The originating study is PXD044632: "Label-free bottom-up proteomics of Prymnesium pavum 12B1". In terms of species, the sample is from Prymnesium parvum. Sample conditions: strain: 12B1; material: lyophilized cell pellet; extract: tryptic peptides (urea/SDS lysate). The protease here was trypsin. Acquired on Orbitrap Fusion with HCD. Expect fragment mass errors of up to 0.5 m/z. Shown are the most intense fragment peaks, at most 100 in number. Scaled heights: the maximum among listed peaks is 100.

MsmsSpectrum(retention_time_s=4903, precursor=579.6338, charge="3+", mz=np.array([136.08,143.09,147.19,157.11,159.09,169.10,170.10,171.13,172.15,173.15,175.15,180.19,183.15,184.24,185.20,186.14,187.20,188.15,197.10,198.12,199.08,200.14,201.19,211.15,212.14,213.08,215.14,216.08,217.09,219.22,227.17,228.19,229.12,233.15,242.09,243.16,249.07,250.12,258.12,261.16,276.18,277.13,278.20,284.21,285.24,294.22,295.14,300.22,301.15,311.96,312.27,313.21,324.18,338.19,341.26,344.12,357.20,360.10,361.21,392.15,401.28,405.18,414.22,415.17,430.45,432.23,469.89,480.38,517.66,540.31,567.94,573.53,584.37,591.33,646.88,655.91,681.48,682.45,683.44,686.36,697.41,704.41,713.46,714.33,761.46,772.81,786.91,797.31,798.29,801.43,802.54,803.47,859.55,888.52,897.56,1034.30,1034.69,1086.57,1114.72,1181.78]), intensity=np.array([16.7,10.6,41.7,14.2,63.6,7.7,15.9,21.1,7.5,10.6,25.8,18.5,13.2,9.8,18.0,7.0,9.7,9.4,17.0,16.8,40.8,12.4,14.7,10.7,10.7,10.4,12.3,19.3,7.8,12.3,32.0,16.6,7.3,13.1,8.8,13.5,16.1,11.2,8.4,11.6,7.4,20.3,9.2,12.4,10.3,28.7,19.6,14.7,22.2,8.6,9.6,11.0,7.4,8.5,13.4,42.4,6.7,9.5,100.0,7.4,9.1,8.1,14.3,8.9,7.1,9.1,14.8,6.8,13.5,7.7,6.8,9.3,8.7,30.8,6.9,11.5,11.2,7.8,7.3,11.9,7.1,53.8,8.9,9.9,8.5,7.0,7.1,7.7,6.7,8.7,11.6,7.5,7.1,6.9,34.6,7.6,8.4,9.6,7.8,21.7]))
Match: QSNPEFSSLRPSIFK
Est. probability: 99%
Chemical formula: C78H121N21O24
Share of listed intensity explained: 21%
Bonds covered: 8 of 14
Source protein: Uncharacterized protein (AB1Y20_018065, A0AB34JPV1)
Residues: 426-440
Species: Prymnesium parvum
Residues whose order the peaks leave open: Q1-S2, S7-R10, P11-I13
Peak identities: 147.19 is y1, 199.08 is b2-NH3, 216.08 is b2, 276.18 is y2-H2O, 277.13 is y2-NH3, 294.22 is y2, 591.33 is y5, 646.88 is y11-H2O++, 655.91 is y11++, 704.41 is y12++, 761.46 is y13++, 786.91 is b14-H2O++, 1034.69 is y9, 1181.78 is y10